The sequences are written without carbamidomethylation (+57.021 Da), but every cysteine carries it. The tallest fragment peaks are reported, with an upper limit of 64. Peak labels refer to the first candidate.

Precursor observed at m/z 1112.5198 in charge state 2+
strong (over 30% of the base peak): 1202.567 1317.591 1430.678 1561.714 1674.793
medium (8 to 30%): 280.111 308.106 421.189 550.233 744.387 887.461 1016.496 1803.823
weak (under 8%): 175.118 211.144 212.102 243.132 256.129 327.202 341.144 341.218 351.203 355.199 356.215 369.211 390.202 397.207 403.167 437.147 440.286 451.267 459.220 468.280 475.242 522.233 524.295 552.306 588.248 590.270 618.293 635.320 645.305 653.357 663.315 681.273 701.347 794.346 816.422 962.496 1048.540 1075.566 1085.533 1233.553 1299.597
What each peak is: y_1 +R at 175.118, y_3 +YL at 451.267, y_4 +T at 552.306, y_5 +T at 653.357, y_6 +Y at 816.422, y_7 +A at 887.461, y_8 +E at 1016.496, y_10 +GE at 1202.567, y_11 +D at 1317.591, y_12 +L at 1430.678, y_13 +M at 1561.714, y_14 +L at 1674.793, y_15 +E at 1803.823, b_2 +CF at 308.106, b_3 +L at 421.189, b_4 +E at 550.233, b_5 +L at 663.315, b_6 +M at 794.346, y_11-H2O at 1299.597, b_5-H2O at 645.305, a_2 at 280.111, a_4 at 522.233, a_5 at 635.320, int. LE at 243.132, int. LEL at 356.215, int. FLE at 390.202
ID: CFLELMLDGEEAYTTYLR (99%)
Formula: C99H150N22O32S2 | Mass error: +1.0 ppm | Cleavages seen: 14 of 17 | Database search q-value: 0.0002 | Protein: Elongation factor Tu, chloroplastic (PPAR00522_LOCUS3207, A0A6U0UDS7) | Observed mass: 2223.025 Da

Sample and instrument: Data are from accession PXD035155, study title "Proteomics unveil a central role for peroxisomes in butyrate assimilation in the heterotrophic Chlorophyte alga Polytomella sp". The sample comes from Polytomella sp. SAG 198.80. Recorded for this sample: strain: SAG 198.80; material: cells; medium: HBP medium with butyrate (1 gC/L); time: exponential growth phase. enzyme=trypsin. The mass spectrometer used for acquisition was Q Exactive HF.